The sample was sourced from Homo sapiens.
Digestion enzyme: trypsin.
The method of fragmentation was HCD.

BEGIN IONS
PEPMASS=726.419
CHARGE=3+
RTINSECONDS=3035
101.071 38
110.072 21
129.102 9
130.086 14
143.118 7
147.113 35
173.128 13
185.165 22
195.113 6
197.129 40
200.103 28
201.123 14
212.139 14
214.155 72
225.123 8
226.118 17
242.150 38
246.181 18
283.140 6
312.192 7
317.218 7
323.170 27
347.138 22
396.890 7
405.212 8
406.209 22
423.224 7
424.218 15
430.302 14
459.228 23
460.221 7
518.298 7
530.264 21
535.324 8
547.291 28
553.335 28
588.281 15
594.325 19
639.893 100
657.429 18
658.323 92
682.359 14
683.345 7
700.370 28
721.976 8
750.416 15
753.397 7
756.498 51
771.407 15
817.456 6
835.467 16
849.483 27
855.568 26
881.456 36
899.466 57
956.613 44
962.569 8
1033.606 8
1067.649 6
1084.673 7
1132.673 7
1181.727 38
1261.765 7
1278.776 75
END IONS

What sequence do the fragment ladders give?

From precursor m/z 726.419 and charge 3+, the neutral mass comes to 2176.235 Da.

y series, C-terminal residue first, counted from water plus a proton (19.018):
y1 147.113: +128.095 = K
y2 246.181: +99.068 = V
y3 317.218: +71.037 = A
y4 430.302: +113.084 = L/I
y6 657.429: +227.127 = a mass that would fit A + R, or L/I + N, or Q + V
y7 756.498: +99.069 = V
y8 855.568: +99.070 = V
y9 956.613: +101.045 = T
y10 1084.673: +128.060 = Q
y11 1181.727: +97.054 = P
y12 1278.776: +97.049 = P
Last y ion to MH+: 898.47 = residues not identified by this step

Reading the b ions from the N-terminus, with a proton (1.007) as the start:
b2 242.150: +241.143 = a mass that would fit L/I + Q
b? 553.335: +311.185 = residues not identified by this step
b? 700.370: +147.035 = M(+15.99)
b? 771.407: +71.037 = A
b? 899.466: +128.059 = Q

So far the sequence reads <241.143><311.185>M(ox)AQPPQTVV<227.127>LAVK, with masses in place of the unread parts. L stands for leucine or isoleucine, which have the same mass.

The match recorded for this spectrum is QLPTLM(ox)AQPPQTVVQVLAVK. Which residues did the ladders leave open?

241.143 Da is QL, whose residues add up to 241.143.
311.185 Da is PTL, whose residues add up to 311.185.
227.127 Da is QV, whose residues add up to 227.127.
The peptide's calculated mass is 2176.229 Da.

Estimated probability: 0.99
Matched peaks: 101.071 -> a(1) | 129.102 -> y(1)-H2O | 130.086 -> y(1)-NH3 | 147.113 -> y(1) | 173.128 -> TV-CO internal | 195.113 -> PP internal | 200.103 -> AQ internal | 201.123 -> TV internal | 214.155 -> a(2) | 225.123 -> b(2)-NH3 | 226.118 -> QP internal | 242.150 -> b(2) | 246.181 -> y(2) | 312.192 -> LPT internal | 317.218 -> y(3) | 323.170 -> QPP internal | 347.138 -> M(ox)AQ internal | 423.224 -> b(4)-NH3 | 424.218 -> PPQT internal | 430.302 -> y(4) | 459.228 -> PTLM(ox) internal | 460.221 -> LM(ox)AQ internal | 530.264 -> PTLM(ox)A internal | 535.324 -> b(5)-H2O | 553.335 -> b(5) | 639.893 -> y(12) 2+ | 657.429 -> y(6) | 658.323 -> PTLM(ox)AQ internal | 682.359 -> b(6)-H2O | 683.345 -> b(6)-NH3 | 700.370 -> b(6) | 753.397 -> b(7)-H2O | 756.498 -> y(7) | 771.407 -> b(7) | 835.467 -> b(8)-CH4SO | 855.568 -> y(8) | 881.456 -> b(8)-H2O | 899.466 -> b(8) | 956.613 -> y(9) | 1067.649 -> y(10)-NH3 | 1084.673 -> y(10) | 1181.727 -> y(11) | 1278.776 -> y(12)